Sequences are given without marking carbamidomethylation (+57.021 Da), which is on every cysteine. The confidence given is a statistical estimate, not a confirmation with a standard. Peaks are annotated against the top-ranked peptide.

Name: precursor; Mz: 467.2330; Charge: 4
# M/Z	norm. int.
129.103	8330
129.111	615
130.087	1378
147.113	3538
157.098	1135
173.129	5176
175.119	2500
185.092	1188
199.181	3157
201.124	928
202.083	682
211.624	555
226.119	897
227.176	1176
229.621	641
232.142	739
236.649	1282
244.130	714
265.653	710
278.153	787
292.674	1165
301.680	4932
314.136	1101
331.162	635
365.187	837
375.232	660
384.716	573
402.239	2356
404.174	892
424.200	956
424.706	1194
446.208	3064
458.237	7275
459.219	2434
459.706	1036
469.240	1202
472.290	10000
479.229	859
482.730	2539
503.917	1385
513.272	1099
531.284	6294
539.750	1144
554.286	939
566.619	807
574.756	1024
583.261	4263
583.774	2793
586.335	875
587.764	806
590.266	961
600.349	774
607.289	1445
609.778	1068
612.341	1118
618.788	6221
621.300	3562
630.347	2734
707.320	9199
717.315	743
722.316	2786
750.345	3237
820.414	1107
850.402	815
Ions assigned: 129.103 = y1-18, 531.284 = b5, 618.788 = y11^2+, 173.129 = a2, 583.261 = y10^2+, 147.113 = y1, 722.316 = y6, 630.347 = b6, 482.730 = y8^2+, 607.289 = y5, 130.087 = y1-17, 539.750 = y9^2+, 612.341 = b6-18, 513.272 = b5-18, 609.778 = y11-18^2+, 574.756 = y10-17^2+, 590.266 = y5-17, 201.124 = b2, 479.229 = y4, 365.187 = y3, 850.402 = y7, 278.153 = y2, 331.162 = int KDS
Plausible peptides:
1. SLKDSVASNNKDQNSMK	confident
Elemental formula: C74H128N24O30S; Precursor mass error: +4.3 ppm; Protein: Nucleolar protein 8 (NOL8, Q76FK4); Organism: Homo sapiens; Precursor neutral mass: 1864.903 Da

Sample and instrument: The sample under study is from Homo sapiens. Conditions of this sample: treatment: SP1 motif DNA; method: label-free; reduction/alkylation: TCEP and MMTS. Digestion was done with trypsin. MS2 fragmentation method: HCD.